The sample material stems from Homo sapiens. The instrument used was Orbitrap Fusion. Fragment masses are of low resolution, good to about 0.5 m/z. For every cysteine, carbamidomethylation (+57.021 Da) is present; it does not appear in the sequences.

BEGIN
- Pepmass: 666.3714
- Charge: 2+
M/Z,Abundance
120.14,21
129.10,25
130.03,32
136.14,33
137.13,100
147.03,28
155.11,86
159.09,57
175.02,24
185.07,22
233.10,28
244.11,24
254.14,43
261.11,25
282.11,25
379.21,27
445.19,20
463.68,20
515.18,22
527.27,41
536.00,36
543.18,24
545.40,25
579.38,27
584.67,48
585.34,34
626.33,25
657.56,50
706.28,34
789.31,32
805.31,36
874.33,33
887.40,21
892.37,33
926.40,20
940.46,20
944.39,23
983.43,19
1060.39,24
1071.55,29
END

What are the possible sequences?
YPLAAAAER(+10)PPR(+10)
ID confidence: 0.99

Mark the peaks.
* 185.07 = y(1)+
* 233.10 = a(2)+
* 244.11 = b(2)-NH3+
* 261.11 = b(2)+
* 282.11 = y(2)+
* 379.21 = y(3)+
* 445.19 = b(4)+
* 527.27 = y(4)-H2O+
* 545.40 = y(4)+
* 584.67 = y(11)++
* 657.56 = prec-H2O++
* 887.40 = y(8)+
* 940.46 = y(9)-H2O+
* 1071.55 = y(10)+